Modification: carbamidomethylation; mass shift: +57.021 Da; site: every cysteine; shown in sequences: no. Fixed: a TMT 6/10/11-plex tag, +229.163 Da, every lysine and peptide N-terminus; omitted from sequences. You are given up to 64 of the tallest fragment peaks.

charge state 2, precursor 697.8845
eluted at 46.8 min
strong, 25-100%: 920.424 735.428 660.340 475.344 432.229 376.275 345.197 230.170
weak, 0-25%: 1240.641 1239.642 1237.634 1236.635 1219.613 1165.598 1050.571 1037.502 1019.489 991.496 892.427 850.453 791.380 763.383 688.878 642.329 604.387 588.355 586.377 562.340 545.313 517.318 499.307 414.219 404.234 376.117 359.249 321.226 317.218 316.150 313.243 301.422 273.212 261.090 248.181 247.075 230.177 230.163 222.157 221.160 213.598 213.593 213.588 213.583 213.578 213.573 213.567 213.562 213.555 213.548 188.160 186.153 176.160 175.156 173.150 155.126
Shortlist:
1) DSLDMEVK - 0.99
Formula: C54[13C]8H105N11[15N]2O20S | Precursor mass error: +1.1 ppm | Explained intensity: 75% | Bond coverage: 7 of 7 | Neutral mass: 1393.754 Da
Marked peaks:
mz,ion
230.170,intact tag
247.075,internal DM
261.090,internal ME
316.150,internal SLD
345.197,b1
359.249,y1-17
376.117,internal DME
376.275,y1
404.234,a2
414.219,b2-18
432.229,b2
475.344,y2
517.318,a3
545.313,b3
586.377,y3-18
604.387,y3
642.329,b4-18
660.340,b4
688.878,precursor-18(2+)
735.428,y4
763.383,a5
791.380,b5
850.453,y5
892.427,a6
920.424,b6
991.496,a7
1019.489,b7
1050.571,y7

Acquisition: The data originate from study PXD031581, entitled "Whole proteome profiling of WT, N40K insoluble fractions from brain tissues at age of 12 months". This one is from Mus musculus. Sample details: run type: fraction series; material: hippocampus; time: 12 months of age; extract: RIPA-insoluble fraction (8 M urea, 2% SDS); tmt mix: wild type and N40K transgenic; fraction: 29. The protease here was trypsin. Note that the data were acquired on Q Exactive HF with HCD fragmentation.